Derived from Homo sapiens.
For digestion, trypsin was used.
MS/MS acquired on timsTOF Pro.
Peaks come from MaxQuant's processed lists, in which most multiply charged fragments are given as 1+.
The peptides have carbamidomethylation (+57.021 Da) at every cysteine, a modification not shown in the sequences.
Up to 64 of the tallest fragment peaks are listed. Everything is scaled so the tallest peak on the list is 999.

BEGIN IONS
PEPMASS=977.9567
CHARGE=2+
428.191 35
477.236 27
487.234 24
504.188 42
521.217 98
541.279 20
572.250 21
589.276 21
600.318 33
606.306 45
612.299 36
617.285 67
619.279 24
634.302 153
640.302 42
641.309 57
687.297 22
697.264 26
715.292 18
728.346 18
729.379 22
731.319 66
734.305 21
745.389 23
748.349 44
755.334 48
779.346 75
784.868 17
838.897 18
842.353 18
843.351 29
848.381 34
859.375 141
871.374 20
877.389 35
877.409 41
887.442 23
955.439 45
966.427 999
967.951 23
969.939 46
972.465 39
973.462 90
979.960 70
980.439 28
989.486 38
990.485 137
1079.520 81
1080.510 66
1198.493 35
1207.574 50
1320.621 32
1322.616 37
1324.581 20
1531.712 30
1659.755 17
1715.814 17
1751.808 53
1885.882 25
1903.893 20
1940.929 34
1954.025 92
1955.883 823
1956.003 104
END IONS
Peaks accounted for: 477.236 -> y4 | 487.234 -> internal NQML | 504.188 -> b4-NH3 | 521.217 -> b4 | 606.306 -> a5 | 617.285 -> b5-NH3 | 634.302 -> b5 | 640.302 -> y5 | 731.319 -> b6-NH3 | 748.349 -> b6 | 755.334 -> y6 | 838.897 -> y14-NH3^2 | 859.375 -> b7-NH3 | 966.427 -> y8 | 972.465 -> b8-NH3 | 989.486 -> b8 | 1079.520 -> y9 | 1207.574 -> y10
ID: FNQMLNQIPNDYQSSR
Certainty: 0.99
Precursor error: -0.7 ppm | Share of listed intensity explained: 44% | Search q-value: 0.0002 | Source protein: Collagen alpha-1(XII) chain (COL12A1, Q99715) | Protein positions: 2923-2938 | Precursor neutral mass: 1953.899 Da